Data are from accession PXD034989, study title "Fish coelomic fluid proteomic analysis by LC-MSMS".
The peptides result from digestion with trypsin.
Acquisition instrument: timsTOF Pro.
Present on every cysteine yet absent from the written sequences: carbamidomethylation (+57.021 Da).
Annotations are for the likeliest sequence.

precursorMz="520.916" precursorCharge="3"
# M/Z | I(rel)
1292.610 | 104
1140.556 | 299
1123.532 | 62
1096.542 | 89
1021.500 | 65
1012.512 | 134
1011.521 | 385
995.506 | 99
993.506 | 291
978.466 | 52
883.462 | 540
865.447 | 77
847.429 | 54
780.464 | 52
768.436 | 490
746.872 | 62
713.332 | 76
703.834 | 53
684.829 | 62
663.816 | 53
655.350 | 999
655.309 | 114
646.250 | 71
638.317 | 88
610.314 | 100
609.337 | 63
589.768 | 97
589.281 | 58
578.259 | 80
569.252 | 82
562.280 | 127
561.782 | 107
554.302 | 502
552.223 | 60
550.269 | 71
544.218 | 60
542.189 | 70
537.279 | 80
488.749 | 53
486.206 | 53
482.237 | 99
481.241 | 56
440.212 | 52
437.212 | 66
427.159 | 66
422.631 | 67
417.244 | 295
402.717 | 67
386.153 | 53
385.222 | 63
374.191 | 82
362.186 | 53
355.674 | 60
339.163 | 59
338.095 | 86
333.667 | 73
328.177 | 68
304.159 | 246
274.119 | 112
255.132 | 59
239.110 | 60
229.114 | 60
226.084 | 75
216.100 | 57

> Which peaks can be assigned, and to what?
y2 +ER (304.159); y3 +L (417.244); y4 +H (554.302); y5 +T (655.350); y5++ (328.177); y6 +L (768.436); y7 +D (883.462); y8 +Q (1011.521); y9 +E (1140.556); y10++ +W (663.816); y4-NH3 (537.279); y5-NH3 (638.317); y7-H2O (865.447); y8-H2O (993.506); y9-NH3 (1123.532); y9-H2O++ (561.782); y9-NH3++ (562.280); y10-NH3++ (655.309); internal-SW (274.119); internal-THLE (481.241)

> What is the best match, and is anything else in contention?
{"FSWEQDLTHLER": "firm, 99%"}

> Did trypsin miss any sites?
There are none.

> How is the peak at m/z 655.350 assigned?
The ion at m/z 655.350 is y5, corresponding to the last 5 residues (THLER), charge 1+.

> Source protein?
Inter-alpha-trypsin inhibitor heavy chain 3b (A0A8C1KHZ4, Cyprinus carpio), residues 750 to 761; the same sequence is also encoded elsewhere (other genes: 14).

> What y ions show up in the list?
y2, y3, y4, y5, y6, y7, y8, y9 and y10.